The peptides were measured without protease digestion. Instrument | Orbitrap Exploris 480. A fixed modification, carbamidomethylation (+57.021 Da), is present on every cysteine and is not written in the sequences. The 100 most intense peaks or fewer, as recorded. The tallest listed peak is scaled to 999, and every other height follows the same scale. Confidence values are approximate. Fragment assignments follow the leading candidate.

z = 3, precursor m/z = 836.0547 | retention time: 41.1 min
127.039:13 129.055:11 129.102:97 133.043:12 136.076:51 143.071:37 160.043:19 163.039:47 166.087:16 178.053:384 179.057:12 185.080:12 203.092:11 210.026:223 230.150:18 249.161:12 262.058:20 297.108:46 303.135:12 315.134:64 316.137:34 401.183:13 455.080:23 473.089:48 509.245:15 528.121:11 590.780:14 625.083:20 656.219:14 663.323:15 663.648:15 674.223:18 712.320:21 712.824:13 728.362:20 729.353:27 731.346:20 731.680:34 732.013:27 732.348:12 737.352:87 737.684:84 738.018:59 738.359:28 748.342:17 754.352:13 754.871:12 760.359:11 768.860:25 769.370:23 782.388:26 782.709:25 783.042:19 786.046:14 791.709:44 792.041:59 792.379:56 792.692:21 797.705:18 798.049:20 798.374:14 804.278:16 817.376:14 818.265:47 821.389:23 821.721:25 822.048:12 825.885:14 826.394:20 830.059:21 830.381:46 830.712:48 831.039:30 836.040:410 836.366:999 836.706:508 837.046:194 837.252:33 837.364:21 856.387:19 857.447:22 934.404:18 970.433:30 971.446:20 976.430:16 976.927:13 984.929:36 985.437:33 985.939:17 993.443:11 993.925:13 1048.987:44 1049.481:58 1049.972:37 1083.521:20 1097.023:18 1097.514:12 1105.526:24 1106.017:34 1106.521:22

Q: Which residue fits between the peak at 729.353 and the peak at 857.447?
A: Peak-to-peak difference 128.094; matches lysine (K), residue mass 128.095.

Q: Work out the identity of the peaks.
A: y2 = 297.108 | y7 = 856.387 | y8 = 970.433 | y9 = 1083.521 | y20+++ = 797.705 | b7 = 729.353 | b8 = 857.447 | b9++ = 509.245 | b10++ = 590.780 | b12++ = 712.320 | b13++ = 768.860 | b14++ = 825.885 | b16++ = 934.404 | b17++ = 984.929 | b18++ = 1048.987 | b19++ = 1105.526 | b13-NH3++ = 760.359 | b14-NH3++ = 817.376 | b17-NH3++ = 976.430 | b19-NH3++ = 1097.023 | precursor-H2O+++ = 830.059 | precursor-NH3+++ = 830.381 | Imm-C(cam) = 133.043 | Imm-Y = 136.076 | b12++ M+1 = 712.824 | b14++ M+1 = 826.394 | precursor-NH3+++ M+1 = 830.712 | b17-NH3++ M+1 = 976.927 | b17++ M+1 = 985.437 | b17++ M+2 = 985.939 | b18++ M+1 = 1049.481

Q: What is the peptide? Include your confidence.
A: DSLGREAKCYNELNGCTKIYD
Probability: 99%